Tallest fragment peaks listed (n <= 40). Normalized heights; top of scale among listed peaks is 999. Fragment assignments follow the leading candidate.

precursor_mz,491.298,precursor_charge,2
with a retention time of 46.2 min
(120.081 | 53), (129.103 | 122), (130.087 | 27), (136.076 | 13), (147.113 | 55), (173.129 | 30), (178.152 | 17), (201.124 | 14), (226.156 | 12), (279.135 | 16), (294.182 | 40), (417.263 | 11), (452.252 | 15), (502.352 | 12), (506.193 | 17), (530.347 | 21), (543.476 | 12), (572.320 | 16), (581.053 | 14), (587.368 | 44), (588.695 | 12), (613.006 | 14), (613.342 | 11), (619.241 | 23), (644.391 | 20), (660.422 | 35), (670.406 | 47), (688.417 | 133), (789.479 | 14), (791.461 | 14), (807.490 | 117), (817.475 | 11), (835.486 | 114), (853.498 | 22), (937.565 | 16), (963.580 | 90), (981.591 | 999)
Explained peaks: y1+ +K (147.113); y2+ +F (294.182); y4+ +GT (452.252); b3+ +RIF (417.263); b4+ +I (530.347); b5+ +G (587.368); b6+ +T (688.417); b7+ +F (835.486); y1-H2O+ (129.103); y1-NH3+ (130.087); b6-H2O+ (670.406); b7-H2O+ (817.475); a4+ (502.352); a6+ (660.422); a7+ (807.490); parent+ (981.591); Imm-F (120.081)
Proposed sequence: RIFIGTFK, 0.99
Modifications: none
Molecular formula: C48H76N12O10
Calculated monoisotopic mass: 980.5807 Da
Intensity explained: 82%
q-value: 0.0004
Precursor neutral mass: 980.581 Da
Residues whose order the peaks leave open: R1-F3

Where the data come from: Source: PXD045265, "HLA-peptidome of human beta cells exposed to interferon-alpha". The material is from Homo sapiens. HLA-I immunoprecipitation with W6/32 antibody, peptides eluted in 10% acetic acid, fractionated by RP-HPLC (odd/even pools), analysed on Ultimate 3000 RSLCnano with Fusion Lumos, C18 column, DDA, label-free. Conditions of this sample: strain: ECN90 beta-cell line; material: pancreatic beta cells; treatment: interferon-alpha; fraction: even HPLC fractions pool. Sample preparation did not include digestion with a protease.